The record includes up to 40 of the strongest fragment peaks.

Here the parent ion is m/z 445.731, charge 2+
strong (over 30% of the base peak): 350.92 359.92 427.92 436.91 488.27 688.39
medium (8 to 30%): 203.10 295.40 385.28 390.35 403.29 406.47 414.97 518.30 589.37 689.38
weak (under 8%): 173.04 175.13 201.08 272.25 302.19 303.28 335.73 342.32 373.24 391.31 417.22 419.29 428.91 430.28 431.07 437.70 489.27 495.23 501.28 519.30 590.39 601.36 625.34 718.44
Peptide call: TTSLPTDR
Reliability: high, 99%
Elemental formula: C36H63N11O15 | Calculated monoisotopic mass: 889.4505 Da | Share of listed intensity explained: 44% | Backbone bonds with an ion: 2 of 7 | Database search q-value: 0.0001 | Observed mass: 889.447 Da | Residues whose order the peaks leave open: S3-L4, P5-R8
Marked peaks: 488.27 is y4; 688.39 is y6; 203.10 is b2; 403.29 is b4; 373.24 is y3-H2O; 385.28 is b4-H2O; 436.91 is precursor-H2O^2+; 489.27 is y4 iso1; 689.38 is y6 iso1

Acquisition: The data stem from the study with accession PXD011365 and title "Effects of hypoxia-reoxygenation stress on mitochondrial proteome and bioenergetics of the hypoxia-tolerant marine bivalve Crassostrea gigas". Source species: Magallana gigas. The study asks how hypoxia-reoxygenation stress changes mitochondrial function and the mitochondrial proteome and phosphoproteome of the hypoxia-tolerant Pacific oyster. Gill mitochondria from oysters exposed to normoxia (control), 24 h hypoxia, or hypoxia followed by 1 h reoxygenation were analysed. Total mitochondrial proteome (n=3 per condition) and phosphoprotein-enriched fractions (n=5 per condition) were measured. Sample conditions: material: gill mitochondria; extract: phosphoprotein-enriched mitochondrial proteins. The enzyme used for digestion was trypsin. The fragment scans are low resolution (about ±0.5 m/z).